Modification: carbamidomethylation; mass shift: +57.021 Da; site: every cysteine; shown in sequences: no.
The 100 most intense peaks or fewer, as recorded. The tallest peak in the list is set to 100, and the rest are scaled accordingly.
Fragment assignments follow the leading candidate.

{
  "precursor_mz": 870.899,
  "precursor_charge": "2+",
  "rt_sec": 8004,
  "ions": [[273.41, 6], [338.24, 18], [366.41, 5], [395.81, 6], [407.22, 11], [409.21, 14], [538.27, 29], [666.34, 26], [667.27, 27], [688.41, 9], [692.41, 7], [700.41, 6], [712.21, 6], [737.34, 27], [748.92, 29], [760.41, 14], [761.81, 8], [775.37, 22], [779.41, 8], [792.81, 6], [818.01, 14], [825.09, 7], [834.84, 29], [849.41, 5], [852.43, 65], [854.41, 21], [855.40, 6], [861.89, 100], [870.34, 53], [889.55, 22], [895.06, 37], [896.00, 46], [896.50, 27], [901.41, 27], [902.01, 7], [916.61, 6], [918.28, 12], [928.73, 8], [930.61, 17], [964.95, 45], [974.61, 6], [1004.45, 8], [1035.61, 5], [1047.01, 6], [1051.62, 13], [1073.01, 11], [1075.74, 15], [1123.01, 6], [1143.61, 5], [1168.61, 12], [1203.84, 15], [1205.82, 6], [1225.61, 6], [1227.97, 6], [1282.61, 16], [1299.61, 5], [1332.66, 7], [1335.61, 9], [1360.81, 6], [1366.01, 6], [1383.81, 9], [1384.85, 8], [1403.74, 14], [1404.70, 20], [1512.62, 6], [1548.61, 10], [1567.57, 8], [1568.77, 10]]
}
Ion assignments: 338.24 is y2, 409.21 is y3, 538.27 is y4, 666.34 is y5, 737.34 is y6, 852.43 is y7, 1225.61 is y10, 1282.61 is y11, 1383.81 is y12, 692.41 is y12(2+), 748.92 is y13(2+), 889.55 is b8, 1004.45 is b9, 1332.66 is b12, 1403.74 is b13, 861.89 is prec-H2O(2+), 1384.85 is y12 13C
Hits:
1. MILTGEMIDAQEAYR (99%)
Elemental formula: C74H121N19O25S2 | Bond coverage: 10 of 14 | Protein match: Crotonase (DSCW_52990, A0A5K7Z796) | Residues: 157-171 | Neutral mass: 1739.783 Da

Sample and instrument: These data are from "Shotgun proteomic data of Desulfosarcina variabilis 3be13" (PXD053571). The sample analysed here came from Desulfosarcina variabilis str. Montpellier. Desulfosarcina variabilis 3be13, a sulfate-reducing bacterium, was grown on different organic substrates and analysed by shotgun proteomics. The design compares protein abundance across substrate adaptation conditions with biological replicates. The sample: strain: 3be13; material: cell pellet. Proteolysis: trypsin. The measurements were made on Bruker Daltonics amaZon series. Fragments were measured at unit resolution, so match them within 0.5 m/z.